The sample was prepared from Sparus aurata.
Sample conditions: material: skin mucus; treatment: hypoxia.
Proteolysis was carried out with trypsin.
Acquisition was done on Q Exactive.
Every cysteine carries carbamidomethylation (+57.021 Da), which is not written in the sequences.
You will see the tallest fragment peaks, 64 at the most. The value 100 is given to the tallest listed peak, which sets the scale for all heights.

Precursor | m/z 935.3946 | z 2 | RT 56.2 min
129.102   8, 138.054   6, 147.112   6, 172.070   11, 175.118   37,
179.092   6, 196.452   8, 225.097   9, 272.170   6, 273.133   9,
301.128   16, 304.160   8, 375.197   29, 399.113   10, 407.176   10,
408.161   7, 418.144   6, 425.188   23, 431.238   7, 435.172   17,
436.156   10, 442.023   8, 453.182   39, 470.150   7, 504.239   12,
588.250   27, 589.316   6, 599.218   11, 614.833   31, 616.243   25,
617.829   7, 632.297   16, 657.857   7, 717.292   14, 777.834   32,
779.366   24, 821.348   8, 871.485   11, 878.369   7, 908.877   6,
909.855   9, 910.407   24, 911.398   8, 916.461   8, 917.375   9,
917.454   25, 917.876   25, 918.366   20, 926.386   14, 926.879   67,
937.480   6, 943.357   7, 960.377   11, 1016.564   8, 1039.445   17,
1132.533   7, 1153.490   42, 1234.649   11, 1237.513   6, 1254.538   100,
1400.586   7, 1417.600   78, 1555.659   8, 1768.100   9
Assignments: [(172.07, "b2"), (175.12, "y1"), (225.10, "SH internal"), (273.13, "HY-CO internal"), (301.13, "HY internal"), (304.16, "y2"), (375.20, "y3"), (407.18, "MFQ internal"), (425.19, "a5"), (435.17, "b5-H2O"), (436.16, "b5-NH3"), (453.18, "b5"), (504.24, "y4"), (588.25, "a6"), (599.22, "b6-NH3"), (616.24, "b6"), (632.30, "y5"), (717.29, "b7"), (777.83, "y12(2+)"), (779.37, "y6"), (821.35, "y13(2+)"), (878.37, "y15(2+)"), (910.41, "y7"), (926.39, "prec-H2O(2+)"), (926.88, "prec-NH3(2+)"), (943.36, "b9-NH3"), (960.38, "b9"), (1039.45, "y8"), (1153.49, "y9"), (1237.51, "y10-NH3"), (1254.54, "y10"), (1417.60, "y11")]
Candidate: NGGSHYTNEMFQEAER [99%]
Modifications: none | Elemental formula: C77H112N24O29S | Share of listed intensity explained: 71% | Cleavages seen: 15 of 15 | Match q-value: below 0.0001 | Measured neutral mass: 1868.775 Da | Order not shown by the fragments: none